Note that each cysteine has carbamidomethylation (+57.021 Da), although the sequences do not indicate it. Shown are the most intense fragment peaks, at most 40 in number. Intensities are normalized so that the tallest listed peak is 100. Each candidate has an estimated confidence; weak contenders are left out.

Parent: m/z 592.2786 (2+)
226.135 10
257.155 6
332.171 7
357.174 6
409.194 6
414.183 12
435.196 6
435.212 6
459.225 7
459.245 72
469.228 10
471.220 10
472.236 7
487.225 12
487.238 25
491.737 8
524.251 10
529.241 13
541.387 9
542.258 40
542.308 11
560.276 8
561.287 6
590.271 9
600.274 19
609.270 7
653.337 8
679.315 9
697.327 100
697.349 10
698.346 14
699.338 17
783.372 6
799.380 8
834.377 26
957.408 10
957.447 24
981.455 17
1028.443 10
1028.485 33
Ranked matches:
1. TTFHPAGSSAAH: secure
Modified residues: none; Chemical formula: C51H74N16O17; Precursor mass error: +0.7 ppm; Explained intensity: 44%; Cleavages seen: 8 of 11; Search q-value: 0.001; Protein match: Zona pellucida sperm-binding protein 2 (Zp2, P20239); Location: 568-579; Specificity: one end was not made by the enzyme; Order not fixed by the main ion series: G7-S8, S9-A10
Labelled peaks: b4-H2O at 469.228; internal PAGSSA at 471.220; b4 at 487.225; y6 at 529.241; y7 at 600.274; y8-H2O at 679.315; y8 at 697.327; b8 at 799.380; y9 at 834.377; b10 at 957.447; y10 at 981.455; b11 at 1028.485

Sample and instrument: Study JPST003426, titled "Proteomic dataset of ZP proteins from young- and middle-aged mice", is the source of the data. The sample was taken from Mus musculus. Sample conditions: material: zona pellucida from MII oocytes. The proteins underwent trypsin digestion.